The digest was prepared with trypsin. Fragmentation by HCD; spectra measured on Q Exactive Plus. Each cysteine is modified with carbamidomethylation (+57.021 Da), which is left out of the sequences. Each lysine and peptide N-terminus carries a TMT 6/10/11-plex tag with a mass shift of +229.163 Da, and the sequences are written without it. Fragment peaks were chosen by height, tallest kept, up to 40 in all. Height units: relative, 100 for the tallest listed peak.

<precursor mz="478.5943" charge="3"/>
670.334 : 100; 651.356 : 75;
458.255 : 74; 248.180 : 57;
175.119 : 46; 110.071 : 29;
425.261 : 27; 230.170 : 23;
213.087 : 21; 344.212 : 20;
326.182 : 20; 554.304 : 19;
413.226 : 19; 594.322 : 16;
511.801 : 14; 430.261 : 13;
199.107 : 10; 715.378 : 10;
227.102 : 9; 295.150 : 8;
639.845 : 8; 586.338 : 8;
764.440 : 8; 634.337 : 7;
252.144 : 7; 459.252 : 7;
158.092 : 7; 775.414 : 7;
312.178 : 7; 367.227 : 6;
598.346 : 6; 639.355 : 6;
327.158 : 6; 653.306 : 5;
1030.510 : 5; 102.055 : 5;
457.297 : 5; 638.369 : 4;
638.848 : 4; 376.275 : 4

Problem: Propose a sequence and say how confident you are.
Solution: NNPDIPEIHR
Chance of being right: 99%
Could also be: none in contention

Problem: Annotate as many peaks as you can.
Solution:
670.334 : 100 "b4"; 651.356 : 75 "y5";
458.255 : 74 "b2"; 248.180 : 57 "?";
175.119 : 46 "y1"; 110.071 : 29 "H immonium";
425.261 : 27 "y3"; 230.170 : 23 "whole tag";
213.087 : 21 "int(PD)"; 344.212 : 20 "b1";
326.182 : 20 "y5^2"; 554.304 : 19 "y4";
413.226 : 19 "?"; 594.322 : 16 "?";
511.801 : 14 "?"; 430.261 : 13 "a2";
199.107 : 10 "int(PE-28)"; 715.378 : 10 "?";
227.102 : 9 "int(PE)"; 295.150 : 8 "y2-17";
639.845 : 8 "?"; 586.338 : 8 "?";
764.440 : 8 "y6"; 634.337 : 7 "?";
252.144 : 7 "?"; 459.252 : 7 "?";
158.092 : 7 "y1-17"; 775.414 : 7 "?";
312.178 : 7 "y2"; 367.227 : 6 "?";
598.346 : 6 "?"; 639.355 : 6 "?";
327.158 : 6 "?"; 653.306 : 5 "b4-17";
1030.510 : 5 "?"; 102.055 : 5 "E immonium";
457.297 : 5 "?"; 638.369 : 4 "?";
638.848 : 4 "?"; 376.275 : 4 "?"